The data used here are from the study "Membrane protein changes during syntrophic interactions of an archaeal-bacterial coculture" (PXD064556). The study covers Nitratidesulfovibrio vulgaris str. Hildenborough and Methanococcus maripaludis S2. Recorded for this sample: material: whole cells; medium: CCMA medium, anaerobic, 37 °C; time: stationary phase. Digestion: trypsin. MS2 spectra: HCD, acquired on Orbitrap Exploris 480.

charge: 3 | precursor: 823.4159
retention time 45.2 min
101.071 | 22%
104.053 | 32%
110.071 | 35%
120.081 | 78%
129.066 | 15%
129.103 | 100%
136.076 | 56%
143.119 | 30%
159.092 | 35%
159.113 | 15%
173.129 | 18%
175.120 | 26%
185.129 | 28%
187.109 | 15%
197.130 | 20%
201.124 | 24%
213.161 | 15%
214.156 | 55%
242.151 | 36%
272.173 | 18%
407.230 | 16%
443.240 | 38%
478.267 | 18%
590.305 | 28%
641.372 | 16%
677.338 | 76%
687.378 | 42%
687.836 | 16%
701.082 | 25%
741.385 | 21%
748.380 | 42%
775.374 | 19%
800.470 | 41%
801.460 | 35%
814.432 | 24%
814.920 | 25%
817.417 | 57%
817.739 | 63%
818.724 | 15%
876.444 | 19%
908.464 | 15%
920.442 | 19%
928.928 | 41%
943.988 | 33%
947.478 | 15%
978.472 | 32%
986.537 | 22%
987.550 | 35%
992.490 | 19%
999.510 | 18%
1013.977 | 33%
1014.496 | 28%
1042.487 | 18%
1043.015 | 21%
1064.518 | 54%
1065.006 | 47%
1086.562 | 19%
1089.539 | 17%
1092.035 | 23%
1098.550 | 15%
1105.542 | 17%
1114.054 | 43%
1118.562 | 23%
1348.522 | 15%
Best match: QIVTAVGSGATAALSAFEDLQQPR + a potassium ion in place of a proton (+37.956 Da) (site open)
Confidence in the match: 40%
Runners-up: none of these (60%)
Neutral mass: 2467.226 Da
Peak annotations:
101.071,a1
120.081,imm F
175.120,y1
214.156,a2
242.151,b2
272.173,y2
641.372,y5
817.417,precursor-18^3
817.739,precursor-17^3
928.928,y18^2
978.472,y19^2
1013.977,y20^2
1064.518,y21^2
1105.542,y22-17^2
1114.054,y22^2